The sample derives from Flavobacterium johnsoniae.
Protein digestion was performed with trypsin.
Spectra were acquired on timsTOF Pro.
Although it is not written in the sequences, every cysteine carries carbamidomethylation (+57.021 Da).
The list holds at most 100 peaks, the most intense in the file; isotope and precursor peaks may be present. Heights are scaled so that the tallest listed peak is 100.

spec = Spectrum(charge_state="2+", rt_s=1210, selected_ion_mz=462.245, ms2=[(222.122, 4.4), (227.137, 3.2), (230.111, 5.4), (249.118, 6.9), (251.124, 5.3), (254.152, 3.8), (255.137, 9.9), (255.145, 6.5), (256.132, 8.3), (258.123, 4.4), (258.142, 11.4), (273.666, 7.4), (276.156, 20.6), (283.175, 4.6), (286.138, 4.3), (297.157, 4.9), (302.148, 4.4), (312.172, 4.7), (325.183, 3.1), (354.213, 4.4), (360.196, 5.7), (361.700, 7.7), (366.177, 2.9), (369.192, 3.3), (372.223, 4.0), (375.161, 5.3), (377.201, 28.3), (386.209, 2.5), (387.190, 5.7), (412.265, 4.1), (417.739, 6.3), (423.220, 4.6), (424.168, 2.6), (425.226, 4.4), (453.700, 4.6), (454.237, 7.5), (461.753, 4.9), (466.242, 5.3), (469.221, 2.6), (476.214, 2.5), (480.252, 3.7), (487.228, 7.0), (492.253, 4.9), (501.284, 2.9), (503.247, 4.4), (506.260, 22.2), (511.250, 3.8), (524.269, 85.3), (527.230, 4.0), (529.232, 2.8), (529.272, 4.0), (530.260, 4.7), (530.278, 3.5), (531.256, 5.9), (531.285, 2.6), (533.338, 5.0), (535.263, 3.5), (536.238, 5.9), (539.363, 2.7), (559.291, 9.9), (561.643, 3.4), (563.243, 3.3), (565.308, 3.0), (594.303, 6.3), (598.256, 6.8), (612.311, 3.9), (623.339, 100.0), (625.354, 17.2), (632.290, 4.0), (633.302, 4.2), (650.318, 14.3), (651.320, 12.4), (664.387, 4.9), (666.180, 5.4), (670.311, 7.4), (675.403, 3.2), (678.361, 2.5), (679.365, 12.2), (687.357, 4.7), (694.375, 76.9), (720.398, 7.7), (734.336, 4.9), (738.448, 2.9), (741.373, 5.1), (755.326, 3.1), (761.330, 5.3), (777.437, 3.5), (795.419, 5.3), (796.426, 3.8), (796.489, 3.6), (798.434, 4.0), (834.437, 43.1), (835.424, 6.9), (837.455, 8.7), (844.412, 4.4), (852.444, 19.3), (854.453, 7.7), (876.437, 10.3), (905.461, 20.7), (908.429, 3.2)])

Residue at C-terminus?
K = lysine.

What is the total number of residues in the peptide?
Peptide length = 9 residues.

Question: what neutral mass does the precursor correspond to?
The expression (m/z − 1.00728) × 2 evaluates to 922.475 Da.

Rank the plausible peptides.
AGTAVFTEK
Match confidence: high, 99%

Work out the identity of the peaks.
b3: 230.111
y2-H2O: 258.142
y2: 276.156
y5++: 312.172
y3: 377.201
y4-H2O: 506.260
y4: 524.269
b6-H2O: 529.272
y5: 623.339
y6: 694.375
y7: 795.419
y7 isotope: 796.426
y8-H2O: 834.437
y8-NH3: 835.424
y8: 852.444

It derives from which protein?
Superoxide dismutase [Cu-Zn] (SAMN05444388_102317, A0A1M6XA51), residues 43 to 51.

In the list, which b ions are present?
b3.